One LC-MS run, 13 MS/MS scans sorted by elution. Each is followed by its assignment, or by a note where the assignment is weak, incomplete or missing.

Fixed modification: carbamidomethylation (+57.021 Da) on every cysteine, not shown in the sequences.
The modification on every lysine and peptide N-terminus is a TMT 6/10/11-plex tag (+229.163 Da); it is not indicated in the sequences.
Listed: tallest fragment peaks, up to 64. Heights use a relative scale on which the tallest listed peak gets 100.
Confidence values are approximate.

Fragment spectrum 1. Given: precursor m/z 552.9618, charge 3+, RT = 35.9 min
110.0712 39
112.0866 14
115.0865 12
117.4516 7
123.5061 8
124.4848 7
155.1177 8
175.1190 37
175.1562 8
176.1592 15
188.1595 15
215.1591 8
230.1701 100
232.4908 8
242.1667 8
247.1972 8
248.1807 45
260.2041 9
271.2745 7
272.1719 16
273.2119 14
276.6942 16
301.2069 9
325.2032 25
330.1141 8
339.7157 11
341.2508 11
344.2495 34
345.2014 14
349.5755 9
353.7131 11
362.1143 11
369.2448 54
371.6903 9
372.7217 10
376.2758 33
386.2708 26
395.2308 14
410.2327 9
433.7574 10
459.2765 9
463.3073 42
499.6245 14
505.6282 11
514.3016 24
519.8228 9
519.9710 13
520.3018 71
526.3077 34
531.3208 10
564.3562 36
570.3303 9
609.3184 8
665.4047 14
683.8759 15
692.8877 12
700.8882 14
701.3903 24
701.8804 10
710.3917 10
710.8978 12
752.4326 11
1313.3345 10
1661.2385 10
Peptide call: RPPS[Phospho]GTSTTSK
Estimated confidence: secure
Elemental formula: C61[13C]8H120N17[15N]2O25P | Taxon: Homo sapiens
Peaks accounted for:
376.2758	y1
463.3073	y2
564.3562	y3
665.4047	y4
752.4326	y5
386.2708	b1
242.1667	b2^2+
325.2032	b4-H3PO4^2+
353.7131	b5-H3PO4^2+
520.3018	precursor-H3PO4^3+
362.1143	internal PPS[Phospho]
112.0866	R-NH3 immonium
230.1701	tag ion

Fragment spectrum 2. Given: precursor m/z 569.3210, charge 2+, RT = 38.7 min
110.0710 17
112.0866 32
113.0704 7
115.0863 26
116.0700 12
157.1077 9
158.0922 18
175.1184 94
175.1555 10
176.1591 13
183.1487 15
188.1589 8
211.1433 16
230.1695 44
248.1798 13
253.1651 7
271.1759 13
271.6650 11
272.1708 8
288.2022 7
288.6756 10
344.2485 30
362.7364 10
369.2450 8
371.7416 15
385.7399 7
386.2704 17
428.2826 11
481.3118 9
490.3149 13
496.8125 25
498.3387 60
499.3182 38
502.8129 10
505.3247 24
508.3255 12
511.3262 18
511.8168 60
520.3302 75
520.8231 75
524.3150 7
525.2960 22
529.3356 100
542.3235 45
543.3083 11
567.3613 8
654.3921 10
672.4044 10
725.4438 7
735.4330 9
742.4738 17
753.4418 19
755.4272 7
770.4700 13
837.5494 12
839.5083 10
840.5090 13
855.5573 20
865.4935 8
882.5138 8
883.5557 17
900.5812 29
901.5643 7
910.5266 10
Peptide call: RSS[Phospho]PLLR
Estimated confidence: probable
Elemental formula: C43[13C]4H86N14[15N]O15P
Peaks accounted for:
175.1184	y1
288.2022	y2
498.3387	y4
386.2704	b1
157.1077	y1-H2O
158.0922	y1-NH3
271.1759	y2-NH3
481.3118	y4-NH3
567.3613	y5-H3PO4
654.3921	y6-H3PO4
542.3235	b3-H3PO4
520.3302	precursor-H3PO4^2+
112.0866	R-NH3 immonium
230.1695	tag ion

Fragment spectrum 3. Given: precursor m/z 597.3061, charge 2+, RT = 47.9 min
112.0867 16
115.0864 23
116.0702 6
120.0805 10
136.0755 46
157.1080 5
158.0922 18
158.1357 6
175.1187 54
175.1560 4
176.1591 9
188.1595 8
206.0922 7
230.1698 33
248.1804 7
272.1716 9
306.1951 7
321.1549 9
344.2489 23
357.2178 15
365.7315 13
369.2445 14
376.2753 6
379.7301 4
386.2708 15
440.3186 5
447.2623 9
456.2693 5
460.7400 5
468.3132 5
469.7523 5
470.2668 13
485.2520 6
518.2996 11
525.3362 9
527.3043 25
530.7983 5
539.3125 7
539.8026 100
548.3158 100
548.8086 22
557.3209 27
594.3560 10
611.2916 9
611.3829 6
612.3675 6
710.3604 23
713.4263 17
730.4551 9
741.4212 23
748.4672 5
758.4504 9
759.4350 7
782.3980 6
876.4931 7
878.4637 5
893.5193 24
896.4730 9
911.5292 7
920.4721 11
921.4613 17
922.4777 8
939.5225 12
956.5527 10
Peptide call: RVGS[Phospho]FYR
Estimated confidence: secure
Elemental formula: C48[13C]4H82N14[15N]O15P | Taxon: Homo sapiens
Peaks accounted for:
175.1187	y1
485.2520	y3
386.2708	b1
157.1080	y1-H2O
158.0922	y1-NH3
321.1549	y2-NH3
611.2916	y5-H3PO4
710.3604	y6-H3PO4
468.3132	b2-NH3
525.3362	b3-NH3
611.3829	b4-H3PO4
306.1951	b4-H3PO4^2+
758.4504	b5-H3PO4
379.7301	b5-H3PO4^2+
548.3158	precursor-H3PO4^2+
112.0867	R-NH3 immonium
120.0805	F immonium
136.0755	Y immonium
230.1698	tag ion

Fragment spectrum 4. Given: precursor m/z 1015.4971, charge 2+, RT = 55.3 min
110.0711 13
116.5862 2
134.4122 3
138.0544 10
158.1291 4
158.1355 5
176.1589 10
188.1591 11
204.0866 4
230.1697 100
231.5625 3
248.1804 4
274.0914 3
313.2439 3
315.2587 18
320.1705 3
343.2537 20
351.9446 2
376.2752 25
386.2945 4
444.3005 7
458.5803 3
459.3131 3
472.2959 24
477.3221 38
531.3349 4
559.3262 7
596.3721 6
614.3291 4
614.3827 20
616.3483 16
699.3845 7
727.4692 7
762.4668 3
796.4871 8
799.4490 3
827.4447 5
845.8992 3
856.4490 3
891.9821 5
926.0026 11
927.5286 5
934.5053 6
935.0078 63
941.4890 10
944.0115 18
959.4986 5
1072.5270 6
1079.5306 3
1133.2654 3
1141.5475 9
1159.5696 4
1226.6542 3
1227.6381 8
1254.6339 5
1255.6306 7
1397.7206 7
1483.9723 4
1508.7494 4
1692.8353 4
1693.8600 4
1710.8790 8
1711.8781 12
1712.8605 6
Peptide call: LESGM[Oxidation]QNMS[Phospho]IHTK
Estimated confidence: probable
Elemental formula: C76[13C]8H143N20[15N]2O29PS2 | Taxon: Homo sapiens
Peaks accounted for:
376.2752	y1
477.3221	y2
614.3827	y3
727.4692	y4
343.2537	b1
472.2959	b2
559.3262	b3
616.3483	b4
459.3131	y2-H2O
596.3721	y3-H2O
796.4871	y5-H3PO4
927.5286	y6-H3PO4
699.3845	b5-CH4SO
827.4447	b6-CH4SO
941.4890	b7-CH4SO
1072.5270	b8-CH4SO
315.2587	a1
444.3005	a2
531.3349	a3
110.0711	H immonium
230.1697	tag ion

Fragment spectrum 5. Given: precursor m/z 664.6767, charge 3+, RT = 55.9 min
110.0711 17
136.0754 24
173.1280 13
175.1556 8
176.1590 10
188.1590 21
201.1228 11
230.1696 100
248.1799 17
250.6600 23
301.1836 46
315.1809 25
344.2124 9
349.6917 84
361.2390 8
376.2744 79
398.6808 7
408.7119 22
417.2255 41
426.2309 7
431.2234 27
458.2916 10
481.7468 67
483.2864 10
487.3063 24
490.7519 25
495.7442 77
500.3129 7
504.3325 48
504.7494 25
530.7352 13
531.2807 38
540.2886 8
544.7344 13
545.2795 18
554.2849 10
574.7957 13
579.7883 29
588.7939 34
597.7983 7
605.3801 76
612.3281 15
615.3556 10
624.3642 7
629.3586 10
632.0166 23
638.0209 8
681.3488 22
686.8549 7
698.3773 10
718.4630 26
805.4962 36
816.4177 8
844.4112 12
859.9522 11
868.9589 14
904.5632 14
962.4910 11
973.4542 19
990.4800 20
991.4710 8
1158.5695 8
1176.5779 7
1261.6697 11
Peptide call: NRES[Phospho]YEVSLTQK
Estimated confidence: secure
Elemental formula: C77[13C]8H141N20[15N]2O30P | Taxon: Homo sapiens
Peaks accounted for:
376.2744	y1
504.3325	y2
605.3801	y3
718.4630	y4
805.4962	y5
904.5632	y6
344.2124	b1
500.3129	b2
250.6600	b2^2+
629.3586	b3
315.1809	b3^2+
398.6808	b4^2+
544.7344	b6^2+
487.3063	y2-NH3
483.2864	b2-NH3
612.3281	b3-NH3
698.3773	b4-H3PO4
349.6917	b4-H3PO4^2+
431.2234	b5-H3PO4^2+
990.4800	b6-H3PO4
495.7442	b6-H3PO4^2+
545.2795	b7-H3PO4^2+
1176.5779	b8-H3PO4
588.7939	b8-H3PO4^2+
632.0166	precursor-H3PO4^3+
173.1280	internal SL-CO
201.1228	internal SL
136.0754	Y immonium
230.1696	tag ion

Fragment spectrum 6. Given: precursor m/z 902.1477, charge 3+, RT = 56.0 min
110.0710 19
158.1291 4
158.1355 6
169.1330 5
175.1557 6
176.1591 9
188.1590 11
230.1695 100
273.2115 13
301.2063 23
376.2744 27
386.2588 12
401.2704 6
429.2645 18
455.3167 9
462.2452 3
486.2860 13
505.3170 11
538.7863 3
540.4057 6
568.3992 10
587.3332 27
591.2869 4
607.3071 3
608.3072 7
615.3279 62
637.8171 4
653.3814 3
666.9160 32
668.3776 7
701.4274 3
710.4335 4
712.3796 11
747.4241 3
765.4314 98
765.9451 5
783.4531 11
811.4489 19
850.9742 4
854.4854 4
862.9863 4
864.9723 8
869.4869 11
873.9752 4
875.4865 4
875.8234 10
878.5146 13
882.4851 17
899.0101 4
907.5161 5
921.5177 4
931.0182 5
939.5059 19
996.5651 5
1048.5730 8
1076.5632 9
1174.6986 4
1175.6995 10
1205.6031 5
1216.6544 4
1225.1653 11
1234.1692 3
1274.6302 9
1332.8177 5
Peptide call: AQGEPVAGHES[Phospho]PKIPYEK
Estimated confidence: secure
Elemental formula: C110[13C]12H194N26[15N]3O37P | Taxon: Homo sapiens
Peaks accounted for:
376.2744	y1
505.3170	y2
668.3776	y3
765.4314	y4
878.5146	y5
1332.8177	y7
666.9160	y7^2+
301.2063	b1
429.2645	b2
486.2860	b3
615.3279	b4
712.3796	b5
811.4489	b6
882.4851	b7
939.5059	b8
1076.5632	b9
538.7863	b9^2+
1205.6031	b10
747.4241	y4-H2O
701.4274	y8-H3PO4^2+
765.9451	y9-H3PO4^2+
862.9863	y11-H3PO4^2+
996.5651	y14-H3PO4^2+
1274.6302	b11-H3PO4
637.8171	b11-H3PO4^2+
864.9723	b13-H3PO4^2+
921.5177	b14-H3PO4^2+
273.2115	a1
401.2704	a2
587.3332	a4
783.4531	a6
854.4854	a7
1048.5730	a9
869.4869	precursor-H3PO4^3+
455.3167	internal PK
462.2452	internal PVAGH
568.3992	internal PKI
591.2869	internal PVAGHE
110.0710	H immonium
230.1695	tag ion

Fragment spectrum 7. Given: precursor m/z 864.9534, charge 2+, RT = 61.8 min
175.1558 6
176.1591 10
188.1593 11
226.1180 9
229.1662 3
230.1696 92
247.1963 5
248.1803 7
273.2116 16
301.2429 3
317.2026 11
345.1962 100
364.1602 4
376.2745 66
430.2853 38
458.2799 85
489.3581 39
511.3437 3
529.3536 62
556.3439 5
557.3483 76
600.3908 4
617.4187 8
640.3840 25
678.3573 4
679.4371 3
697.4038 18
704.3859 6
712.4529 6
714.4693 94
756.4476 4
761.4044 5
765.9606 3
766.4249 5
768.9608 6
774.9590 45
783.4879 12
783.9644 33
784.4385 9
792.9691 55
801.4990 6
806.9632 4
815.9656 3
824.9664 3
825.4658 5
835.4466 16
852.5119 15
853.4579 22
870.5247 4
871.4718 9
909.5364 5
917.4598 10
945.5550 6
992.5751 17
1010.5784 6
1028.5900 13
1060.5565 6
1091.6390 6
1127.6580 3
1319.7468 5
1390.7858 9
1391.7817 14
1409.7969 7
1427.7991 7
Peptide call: DLVM[Oxidation]GS[Phospho]SPQLK
Estimated confidence: favoured
Runners-up: DLVM[Oxidation]GSS[Phospho]PQLK (outside chance)
Taxon: Homo sapiens
Peaks accounted for for the leading candidate:
376.2745	y1
489.3581	y2
617.4187	y3
714.4693	y4
801.4990	y5
345.1962	b1
458.2799	b2
557.3483	b3
704.3859	b4
761.4044	b5
600.3908	y3-NH3
783.4879	y5-H2O
870.5247	y6-H3PO4
640.3840	b4-CH4SO
697.4038	b5-CH4SO
917.4598	b7-H3PO4
317.2026	a1
430.2853	a2
529.3536	a3
815.9656	precursor-H3PO4^2+
226.1180	internal PQ
230.1696	tag ion

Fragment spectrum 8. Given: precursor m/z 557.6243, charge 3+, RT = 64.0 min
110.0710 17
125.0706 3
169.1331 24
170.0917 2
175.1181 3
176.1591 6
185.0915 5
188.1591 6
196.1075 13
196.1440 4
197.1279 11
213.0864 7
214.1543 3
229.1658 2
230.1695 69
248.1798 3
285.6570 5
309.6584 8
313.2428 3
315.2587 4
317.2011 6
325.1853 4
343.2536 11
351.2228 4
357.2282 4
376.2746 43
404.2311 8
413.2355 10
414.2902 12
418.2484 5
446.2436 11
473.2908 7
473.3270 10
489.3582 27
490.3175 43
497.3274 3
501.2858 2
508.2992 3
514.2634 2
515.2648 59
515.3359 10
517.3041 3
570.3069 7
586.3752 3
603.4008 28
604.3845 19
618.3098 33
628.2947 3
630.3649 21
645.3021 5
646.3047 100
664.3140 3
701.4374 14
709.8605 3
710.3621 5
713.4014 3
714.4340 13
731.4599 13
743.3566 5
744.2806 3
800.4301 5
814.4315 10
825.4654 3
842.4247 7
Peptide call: SES[Phospho]MPVQLNK
Estimated confidence: secure
Elemental formula: C63[13C]8H122N15[15N]2O24PS | Taxon: Homo sapiens
Peaks accounted for:
376.2746	y1
490.3175	y2
603.4008	y3
731.4599	y4
317.2011	b1
446.2436	b2
744.2806	b4
473.2908	y2-NH3
586.3752	y3-NH3
714.4340	y4-NH3
515.2648	b3-H3PO4
646.3047	b4-H3PO4
743.3566	b5-H3PO4
842.4247	b6-H3PO4
418.2484	a2
169.1331	internal PV-CO
197.1279	internal PV
325.1853	internal PVQ
230.1695	tag ion

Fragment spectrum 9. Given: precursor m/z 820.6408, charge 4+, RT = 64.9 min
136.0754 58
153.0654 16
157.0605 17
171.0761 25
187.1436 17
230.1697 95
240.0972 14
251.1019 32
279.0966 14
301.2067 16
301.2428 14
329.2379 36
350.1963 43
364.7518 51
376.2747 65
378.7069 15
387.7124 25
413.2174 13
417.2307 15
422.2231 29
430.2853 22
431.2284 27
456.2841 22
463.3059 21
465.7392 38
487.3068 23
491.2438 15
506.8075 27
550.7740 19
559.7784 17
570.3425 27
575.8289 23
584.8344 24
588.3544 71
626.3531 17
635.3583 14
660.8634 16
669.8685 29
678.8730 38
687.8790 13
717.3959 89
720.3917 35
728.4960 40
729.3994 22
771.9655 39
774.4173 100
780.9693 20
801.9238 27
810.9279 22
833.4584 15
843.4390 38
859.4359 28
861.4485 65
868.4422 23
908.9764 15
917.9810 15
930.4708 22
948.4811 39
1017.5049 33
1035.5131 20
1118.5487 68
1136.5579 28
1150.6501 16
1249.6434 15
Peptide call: VTGTEGSSSTLVDY[Phospho]TSTSSTGGS[Phospho]PVRK
Estimated confidence: outside chance
Runners-up: VTGTEGSSSTLVDYT[Phospho]STSSTGGS[Phospho]PVRK (outside chance); VTGTEGSSSTLVDYTSTS[Phospho]STGGS[Phospho]PVRK (outside chance); VTGTEGSSSTLVDYTSTSS[Phospho]TGGS[Phospho]PVRK (outside chance)
Taxon: Homo sapiens
Peaks accounted for for the leading candidate:
376.2747	y1
728.4960	y4
364.7518	y4^2+
329.2379	b1
430.2853	b2
487.3068	b3
588.3544	b4
717.3959	b5
774.4173	b6
861.4485	b7
948.4811	b8
1035.5131	b9
1136.5579	b10
1249.6434	b11
456.2841	y7-H3PO4^2+
506.8075	y8-H3PO4^2+
687.8790	y12-H3PO4^2+
570.3425	b4-H2O
843.4390	b7-H2O
930.4708	b8-H2O
1017.5049	b9-H2O
1118.5487	b10-H2O
301.2428	a1
833.4584	a7
136.0754	Y immonium
230.1697	tag ion

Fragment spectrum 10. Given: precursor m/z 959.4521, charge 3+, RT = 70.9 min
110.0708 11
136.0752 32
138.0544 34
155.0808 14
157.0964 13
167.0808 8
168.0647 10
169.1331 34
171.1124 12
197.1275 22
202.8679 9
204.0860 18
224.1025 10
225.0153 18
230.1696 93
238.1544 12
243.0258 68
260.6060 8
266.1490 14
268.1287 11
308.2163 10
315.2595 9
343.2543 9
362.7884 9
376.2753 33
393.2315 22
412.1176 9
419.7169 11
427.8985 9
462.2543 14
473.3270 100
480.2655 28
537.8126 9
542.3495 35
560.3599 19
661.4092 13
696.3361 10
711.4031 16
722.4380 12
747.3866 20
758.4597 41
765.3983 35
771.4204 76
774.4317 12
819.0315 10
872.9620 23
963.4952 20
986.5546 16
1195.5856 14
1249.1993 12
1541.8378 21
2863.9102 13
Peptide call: YSPTSPTYS[Phospho]PTS[Phospho]PVYTPTSPK
Estimated confidence: outside chance
Runners-up: YSPTSPTYS[Phospho]PTSPVYT[Phospho]PTSPK (outside chance); YSPTSPTYSPTS[Phospho]PVYT[Phospho]PTSPK (outside chance); YSPTSPTYS[Phospho]PT[Phospho]SPVYTPTSPK (outside chance)
Taxon: Homo sapiens
Peaks accounted for for the leading candidate:
376.2753	y1
473.3270	y2
560.3599	y3
661.4092	y4
758.4597	y5
393.2315	b1
480.2655	b2
765.3983	b5
963.4952	b7
542.3495	y3-H2O
462.2543	b2-H2O
747.3866	b5-H2O
1195.5856	b9-H3PO4
136.0752	Y immonium
230.1696	tag ion

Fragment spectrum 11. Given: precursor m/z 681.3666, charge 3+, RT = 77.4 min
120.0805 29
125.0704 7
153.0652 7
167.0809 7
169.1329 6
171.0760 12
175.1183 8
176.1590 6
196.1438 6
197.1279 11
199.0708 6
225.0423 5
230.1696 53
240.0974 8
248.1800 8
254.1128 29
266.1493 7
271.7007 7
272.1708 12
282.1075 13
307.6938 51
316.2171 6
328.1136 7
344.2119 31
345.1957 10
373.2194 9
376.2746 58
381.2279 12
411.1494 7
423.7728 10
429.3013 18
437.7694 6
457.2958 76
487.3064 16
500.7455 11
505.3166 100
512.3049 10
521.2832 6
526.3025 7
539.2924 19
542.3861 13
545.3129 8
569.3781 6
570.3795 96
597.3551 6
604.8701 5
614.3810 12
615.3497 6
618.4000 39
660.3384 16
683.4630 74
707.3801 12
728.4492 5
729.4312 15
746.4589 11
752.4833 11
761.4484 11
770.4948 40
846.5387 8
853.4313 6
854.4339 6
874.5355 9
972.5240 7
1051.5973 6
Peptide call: NLLLSTS[Phospho]EEQIEK
Estimated confidence: favoured
Runners-up: NLLLST[Phospho]SEEQIEK (outside chance)
Taxon: Homo sapiens
Peaks accounted for for the leading candidate:
376.2746	y1
505.3166	y2
618.4000	y3
746.4589	y4
344.2119	b1
457.2958	b2
570.3795	b3
683.4630	b4
770.4948	b5
487.3064	y2-H2O
728.4492	y4-H2O
729.4312	y4-NH3
752.4833	b5-H2O
316.2171	a1
429.3013	a2
542.3861	a3
230.1696	tag ion

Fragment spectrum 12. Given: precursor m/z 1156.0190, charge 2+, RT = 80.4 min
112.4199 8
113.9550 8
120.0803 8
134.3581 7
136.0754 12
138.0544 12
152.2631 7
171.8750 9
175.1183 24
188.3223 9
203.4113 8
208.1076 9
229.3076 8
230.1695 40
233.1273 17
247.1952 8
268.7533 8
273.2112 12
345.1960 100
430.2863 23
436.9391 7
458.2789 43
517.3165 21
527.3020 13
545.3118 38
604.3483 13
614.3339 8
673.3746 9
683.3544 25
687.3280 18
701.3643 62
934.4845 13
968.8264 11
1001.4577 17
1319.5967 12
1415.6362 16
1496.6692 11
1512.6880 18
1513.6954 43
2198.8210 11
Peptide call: DLSSS[Phospho]PPGPYGQEMYAFR
Estimated confidence: favoured
Runners-up: DLSS[Phospho]SPPGPYGQEMYAFR (outside chance)
Taxon: Homo sapiens
Peaks accounted for for the leading candidate:
175.1183	y1
687.3280	y5
1415.6362	y12
1512.6880	y13
345.1960	b1
458.2789	b2
545.3118	b3
527.3020	b3-H2O
614.3339	b4-H2O
701.3643	b5-H3PO4
430.2863	a2
517.3165	a3
120.0803	F immonium
136.0754	Y immonium
230.1695	tag ion

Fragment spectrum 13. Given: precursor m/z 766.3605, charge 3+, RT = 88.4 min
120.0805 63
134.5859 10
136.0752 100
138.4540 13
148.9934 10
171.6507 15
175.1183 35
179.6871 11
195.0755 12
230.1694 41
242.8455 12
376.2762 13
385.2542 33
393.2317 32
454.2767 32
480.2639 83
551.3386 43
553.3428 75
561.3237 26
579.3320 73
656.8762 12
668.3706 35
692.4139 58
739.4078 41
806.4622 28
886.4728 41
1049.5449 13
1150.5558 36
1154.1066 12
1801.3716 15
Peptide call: YSVLNNDDYFADVS[Phospho]PLR
Estimated confidence: secure
Elemental formula: C97[13C]4H151N23[15N]O35P | Taxon: Homo sapiens
Peaks accounted for:
175.1183	y1
385.2542	y3
393.2317	b1
480.2639	b2
579.3320	b3
692.4139	b4
806.4622	b5
1150.5558	b8
454.2767	y4-H3PO4
553.3428	y5-H3PO4
668.3706	y6-H3PO4
739.4078	y7-H3PO4
886.4728	y8-H3PO4
1049.5449	y9-H3PO4
561.3237	b3-H2O
551.3386	a3
120.0805	F immonium
136.0752	Y immonium
230.1694	tag ion

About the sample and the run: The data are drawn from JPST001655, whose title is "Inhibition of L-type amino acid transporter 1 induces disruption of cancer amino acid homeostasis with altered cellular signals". Biological source: Homo sapiens. Phosphoproteomics of three human biliary tract cancer cell lines treated briefly with the LAT1 inhibitor JPH203 versus untreated controls. Cells were treated for 15 or 30 minutes to find immediate phosphorylation signaling changes. Experimental condition: material: biliary tract cancer cells; strain: KKU-100; time: 30 min; extract: Fe(III)-IMAC phosphopeptide enrichment. The protein sample was treated with trypsin for digestion. The instrument was Q Exactive.